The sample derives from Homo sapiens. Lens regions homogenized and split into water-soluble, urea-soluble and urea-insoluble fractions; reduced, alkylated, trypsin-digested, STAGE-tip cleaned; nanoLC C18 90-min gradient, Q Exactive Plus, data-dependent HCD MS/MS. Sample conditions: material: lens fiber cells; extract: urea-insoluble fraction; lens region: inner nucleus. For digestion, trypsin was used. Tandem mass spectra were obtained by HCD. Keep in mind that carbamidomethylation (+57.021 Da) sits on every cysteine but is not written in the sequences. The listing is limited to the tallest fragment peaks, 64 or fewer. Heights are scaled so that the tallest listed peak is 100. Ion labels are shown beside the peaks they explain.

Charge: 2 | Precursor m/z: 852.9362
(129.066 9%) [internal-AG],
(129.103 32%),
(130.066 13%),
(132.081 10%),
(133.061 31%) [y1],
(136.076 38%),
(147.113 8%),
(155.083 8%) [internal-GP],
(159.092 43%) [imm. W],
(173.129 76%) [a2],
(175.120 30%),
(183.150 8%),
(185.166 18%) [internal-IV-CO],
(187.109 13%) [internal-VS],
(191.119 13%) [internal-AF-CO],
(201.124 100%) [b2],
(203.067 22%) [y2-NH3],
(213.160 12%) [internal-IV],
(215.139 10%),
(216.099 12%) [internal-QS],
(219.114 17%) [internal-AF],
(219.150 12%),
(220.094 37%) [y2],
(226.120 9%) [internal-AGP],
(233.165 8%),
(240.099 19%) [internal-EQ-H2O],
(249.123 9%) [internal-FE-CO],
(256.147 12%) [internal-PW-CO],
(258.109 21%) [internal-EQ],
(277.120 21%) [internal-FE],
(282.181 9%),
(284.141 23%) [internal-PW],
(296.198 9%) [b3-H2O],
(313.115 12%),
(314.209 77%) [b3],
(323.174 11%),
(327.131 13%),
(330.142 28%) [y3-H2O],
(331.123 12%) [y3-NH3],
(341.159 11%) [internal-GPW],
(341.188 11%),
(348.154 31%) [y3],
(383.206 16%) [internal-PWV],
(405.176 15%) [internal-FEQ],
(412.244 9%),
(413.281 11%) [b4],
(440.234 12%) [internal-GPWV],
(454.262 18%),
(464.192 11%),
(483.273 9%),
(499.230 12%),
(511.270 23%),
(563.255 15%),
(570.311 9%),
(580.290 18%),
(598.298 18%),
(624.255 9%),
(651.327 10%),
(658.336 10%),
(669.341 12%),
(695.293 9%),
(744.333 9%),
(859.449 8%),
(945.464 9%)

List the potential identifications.
  SIIVSAGPWVAFEQSN (99%)